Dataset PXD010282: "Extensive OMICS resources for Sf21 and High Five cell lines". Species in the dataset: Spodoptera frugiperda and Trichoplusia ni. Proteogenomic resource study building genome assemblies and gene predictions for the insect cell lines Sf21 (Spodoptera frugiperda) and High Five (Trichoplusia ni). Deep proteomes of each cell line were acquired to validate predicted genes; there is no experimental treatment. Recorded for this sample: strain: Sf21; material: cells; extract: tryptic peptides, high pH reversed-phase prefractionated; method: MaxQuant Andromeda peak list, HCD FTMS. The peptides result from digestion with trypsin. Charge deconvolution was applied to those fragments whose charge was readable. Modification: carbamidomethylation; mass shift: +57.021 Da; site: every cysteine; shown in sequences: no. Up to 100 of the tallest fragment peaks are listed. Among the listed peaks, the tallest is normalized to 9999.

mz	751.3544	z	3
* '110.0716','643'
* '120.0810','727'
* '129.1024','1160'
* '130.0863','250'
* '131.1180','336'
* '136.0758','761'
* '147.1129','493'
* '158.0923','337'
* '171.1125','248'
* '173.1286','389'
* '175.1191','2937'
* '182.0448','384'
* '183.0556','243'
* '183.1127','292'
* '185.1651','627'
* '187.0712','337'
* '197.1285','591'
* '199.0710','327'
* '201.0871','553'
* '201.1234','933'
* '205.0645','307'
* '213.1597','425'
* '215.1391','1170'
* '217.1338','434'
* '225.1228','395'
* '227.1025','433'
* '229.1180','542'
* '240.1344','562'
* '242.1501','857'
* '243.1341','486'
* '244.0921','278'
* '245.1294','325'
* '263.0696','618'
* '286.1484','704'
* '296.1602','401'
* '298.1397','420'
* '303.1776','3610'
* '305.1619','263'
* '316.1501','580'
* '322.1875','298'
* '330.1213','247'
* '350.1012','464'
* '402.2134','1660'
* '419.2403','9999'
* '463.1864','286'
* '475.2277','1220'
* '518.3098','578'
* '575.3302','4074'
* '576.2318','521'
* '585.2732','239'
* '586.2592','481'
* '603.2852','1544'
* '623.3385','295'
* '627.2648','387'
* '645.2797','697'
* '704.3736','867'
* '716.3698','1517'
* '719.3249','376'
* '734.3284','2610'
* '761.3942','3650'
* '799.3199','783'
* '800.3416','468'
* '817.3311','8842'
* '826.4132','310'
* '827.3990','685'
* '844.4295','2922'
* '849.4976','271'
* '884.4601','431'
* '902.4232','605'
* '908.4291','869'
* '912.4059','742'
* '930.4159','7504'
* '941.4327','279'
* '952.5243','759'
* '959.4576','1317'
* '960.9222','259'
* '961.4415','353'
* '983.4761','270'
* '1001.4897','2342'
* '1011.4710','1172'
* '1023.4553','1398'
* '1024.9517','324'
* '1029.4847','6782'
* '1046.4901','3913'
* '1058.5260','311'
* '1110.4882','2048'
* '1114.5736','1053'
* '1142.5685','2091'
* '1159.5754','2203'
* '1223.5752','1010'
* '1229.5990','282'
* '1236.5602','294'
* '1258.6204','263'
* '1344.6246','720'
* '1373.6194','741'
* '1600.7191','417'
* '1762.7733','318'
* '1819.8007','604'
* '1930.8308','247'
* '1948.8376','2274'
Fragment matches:
  175.1191 y1 +R
  322.1875 y2 +F
  419.2403 y3 +P
  518.3098 y4 +V
  575.3302 y5 +G
  704.3736 y6 +E
  761.3942 y7 +G
  908.4291 y8 +M(+15.99)
  1023.4553 y9 +D
  1110.4882 y10 +S
  1223.5752 y11 +L
  286.1484 b2 +ER
  645.2797 b5 +ETE
  817.3311 b7 +GD
  930.4159 b8 +L
  1029.4847 b9 +V
  1142.5685 b10 +L
  1229.5990 b11 +S
  1344.6246 b12 +D
  158.0923 y1-NH3
  305.1619 y2-NH3
  402.2134 y3-NH3
  844.4295 y8-CH4SO
  959.4576 y9-CH4SO
  1046.4901 y10-CH4SO
  1159.5754 y11-CH4SO
  603.2852 y11-H2O^2
  799.3199 b7-H2O
  912.4059 b8-H2O
  1011.4710 b9-H2O
  902.4232 a8
  1001.4897 a9
  1114.5736 a10
  173.1286 int LS-CO
  183.1127 int LS-H2O
  185.1651 int LV-CO
  187.0712 int EG
  197.1285 int VP
  201.1234 int LS
  205.0645 int M(+15.99)G
  213.1597 int LV
  217.1338 int PF-CO
  229.1180 int DL
  244.0921 int GEG
  245.1294 int PF
  263.0696 int DM(+15.99)
  298.1397 int LSD-H2O
  316.1501 int LSD
  350.1012 int SDM(+15.99)
  463.1864 int LSDM(+15.99)
  120.0810 F immonium
Peptide candidates:
1. ERETEGDLVLSDM(+15.99)GEGVPFR (99%)
Elemental formula: C94H150N26O36S
Matched intensity: 73%